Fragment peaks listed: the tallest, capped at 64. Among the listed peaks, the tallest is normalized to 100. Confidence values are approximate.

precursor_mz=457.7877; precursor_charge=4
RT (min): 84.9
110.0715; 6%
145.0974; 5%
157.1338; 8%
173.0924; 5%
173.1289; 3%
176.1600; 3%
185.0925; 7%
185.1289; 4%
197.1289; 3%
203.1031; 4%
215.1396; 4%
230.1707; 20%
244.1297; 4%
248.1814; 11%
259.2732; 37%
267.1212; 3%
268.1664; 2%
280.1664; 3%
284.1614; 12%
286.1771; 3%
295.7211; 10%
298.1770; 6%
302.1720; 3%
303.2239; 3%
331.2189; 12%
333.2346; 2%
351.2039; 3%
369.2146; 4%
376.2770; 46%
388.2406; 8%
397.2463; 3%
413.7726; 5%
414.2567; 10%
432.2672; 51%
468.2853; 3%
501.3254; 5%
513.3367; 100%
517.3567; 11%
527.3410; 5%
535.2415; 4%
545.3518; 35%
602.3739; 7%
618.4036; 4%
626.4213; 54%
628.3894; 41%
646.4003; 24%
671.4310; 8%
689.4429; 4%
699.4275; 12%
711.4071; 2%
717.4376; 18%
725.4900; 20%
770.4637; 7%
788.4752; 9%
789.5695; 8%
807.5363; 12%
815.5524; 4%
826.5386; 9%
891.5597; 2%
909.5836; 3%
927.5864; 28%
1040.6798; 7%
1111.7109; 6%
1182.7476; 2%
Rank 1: (tmt)-TTLTAAITTVLHK(tmt) [almost certain, 99%]
Modifications: a TMT 6/10/11-plex tag on the N-terminus and a TMT 6/10/11-plex tag on K13
Chemical formula: C77[13C]8H148N18[15N]2O23
Calculated mass: 1827.1235 Da
Mass error: -1.0 ppm
Explained intensity: 80%
Residues whose order the peaks leave open: none
Peak annotations: {"y1": 376.28, "y2": 513.34, "y3": 626.42, "y4": 725.49, "y5": 826.54, "y5++": 413.77, "y6": 927.59, "y7": 1040.68, "y8": 1111.71, "y9": 1182.75, "b1": 331.22, "b2": 432.27, "b3": 545.35, "b4": 646.40, "b5": 717.44, "b6": 788.48, "y6-H2O": 909.58, "b2-H2O": 414.26, "b3-H2O": 527.34, "b4-H2O": 628.39, "b5-H2O": 699.43, "b6-H2O": 770.46, "a1": 303.22, "a3": 517.36, "a4": 618.40, "a5": 689.44, "internal-TA-CO": 145.10, "internal-AI-CO": 157.13, "internal-TA": 173.09, "internal-TT-H2O": 185.09, "internal-AI": 185.13, "internal-TL-H2O": 197.13, "internal-TT": 203.10, "internal-TL": 215.14, "internal-TAA": 244.13, "internal-LTA-H2O": 268.17, "internal-TTV-H2O": 284.16, "internal-LTA": 286.18, "internal-TTV": 302.17, "imm(H)": 110.07, "intact tag": 230.17}

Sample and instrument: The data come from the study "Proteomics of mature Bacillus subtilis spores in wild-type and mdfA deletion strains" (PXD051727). Source organism: Bacillus subtilis PY79. Proteolysis was carried out with trypsin. Source instrument: Orbitrap Fusion.